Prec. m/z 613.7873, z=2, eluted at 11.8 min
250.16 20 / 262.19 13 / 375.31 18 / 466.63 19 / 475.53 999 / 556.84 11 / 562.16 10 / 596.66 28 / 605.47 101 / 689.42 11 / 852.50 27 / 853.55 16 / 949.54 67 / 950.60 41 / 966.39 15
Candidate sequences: {"NYPPGQHGNSR": "high"}
Modified residues: none; Mass error: +1.0 ppm; Matched intensity: 85%; From protein: Small ribosomal subunit protein uS4 (rpsD, Q8A4A1); Organism: Bacteroides thetaiotaomicron; Measured neutral mass: 1225.560 Da; Order taken from the database: N1-Y2, P4-N9, S10-R11
Fragment assignments:
y9++ 475.53
y9 949.54
y9 isotope 950.60
y8 852.50
a2 250.16
y8 isotope 853.55
y2 262.19

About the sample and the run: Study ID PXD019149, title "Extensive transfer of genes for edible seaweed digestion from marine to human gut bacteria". Taxonomy: Bacteroides thetaiotaomicron. Digestion enzyme: trypsin. The mass spectrometer used was LTQ Orbitrap Classic, with CID as the fragmentation method. Fragments were measured at unit resolution, so match them within 0.5 m/z.